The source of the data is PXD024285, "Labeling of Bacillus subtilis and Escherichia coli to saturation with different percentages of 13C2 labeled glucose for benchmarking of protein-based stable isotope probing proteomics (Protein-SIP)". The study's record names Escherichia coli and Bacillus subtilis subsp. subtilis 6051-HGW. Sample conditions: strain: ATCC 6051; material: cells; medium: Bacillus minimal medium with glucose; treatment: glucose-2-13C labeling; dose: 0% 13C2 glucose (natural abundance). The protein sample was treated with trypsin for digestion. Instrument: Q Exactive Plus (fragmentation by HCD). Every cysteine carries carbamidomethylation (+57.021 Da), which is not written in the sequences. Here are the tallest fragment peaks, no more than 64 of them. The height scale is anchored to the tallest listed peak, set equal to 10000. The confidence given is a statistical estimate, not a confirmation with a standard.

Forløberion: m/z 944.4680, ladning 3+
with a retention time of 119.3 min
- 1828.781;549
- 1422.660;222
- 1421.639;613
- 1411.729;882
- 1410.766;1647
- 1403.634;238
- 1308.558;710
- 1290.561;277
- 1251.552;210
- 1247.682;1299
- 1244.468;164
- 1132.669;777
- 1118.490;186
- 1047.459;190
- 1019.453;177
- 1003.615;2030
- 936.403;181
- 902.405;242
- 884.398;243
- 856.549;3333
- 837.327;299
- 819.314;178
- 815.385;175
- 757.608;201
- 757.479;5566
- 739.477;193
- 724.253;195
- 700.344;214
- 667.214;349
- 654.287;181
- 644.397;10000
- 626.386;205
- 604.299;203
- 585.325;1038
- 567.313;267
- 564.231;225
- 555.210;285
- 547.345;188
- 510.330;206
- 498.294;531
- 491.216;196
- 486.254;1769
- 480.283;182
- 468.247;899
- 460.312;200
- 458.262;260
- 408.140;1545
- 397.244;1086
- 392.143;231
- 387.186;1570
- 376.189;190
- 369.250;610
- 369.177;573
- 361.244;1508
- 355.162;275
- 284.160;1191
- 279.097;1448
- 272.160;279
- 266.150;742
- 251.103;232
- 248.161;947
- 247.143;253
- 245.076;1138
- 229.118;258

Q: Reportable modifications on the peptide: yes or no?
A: Yep: deamidation on N12.

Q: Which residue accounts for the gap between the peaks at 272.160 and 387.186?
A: That is a gap of 115.026, so it matches aspartate (D) (residue mass 115.027).

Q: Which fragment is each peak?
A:
248.161 → y2
361.244 → y3
460.312 → y4
547.345 → y5
644.397 → y6
757.479 → y7
856.549 → y8
1003.615 → y9
1132.669 → y10
1247.682 → y11
1410.766 → y12
272.160 → b3
387.186 → b4
486.254 → b5
585.325 → b6
700.344 → b7
815.385 → b8
902.405 → b9
1251.552 → b12
1308.558 → b13
1421.639 → b14
1828.781 → b17
626.386 → y6-H2O
739.477 → y7-H2O
369.177 → b4-H2O
468.247 → b5-H2O
567.313 → b6-H2O
884.398 → b9-H2O
1047.459 → b10-H2O
1118.490 → b11-H2O
1290.561 → b13-H2O
1403.634 → b14-H2O
458.262 → a5
229.118 → internal-LD
245.076 → internal-DE
247.143 → internal-FV
251.103 → internal-SY
266.150 → internal-PSV-H2O
279.097 → internal-YD
284.160 → internal-PSV
376.189 → internal-EFV
392.143 → internal-DEF
397.244 → internal-VIPS
408.140 → internal-YDE
491.216 → internal-DEFV
498.294 → internal-PSVIT
555.210 → internal-YDEF

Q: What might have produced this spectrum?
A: SALDVVDDSYAN[+0.9840]GIYDEFVIPSVITK (prob. 0.95)

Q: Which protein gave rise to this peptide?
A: 2,3-bisphosphoglycerate-independent phosphoglycerate mutase (gpmI, P39773, Bacillus subtilis), residues 215 to 240.

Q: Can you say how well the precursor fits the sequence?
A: With a calculated m/z of 944.4673, the error comes to +0.8 ppm.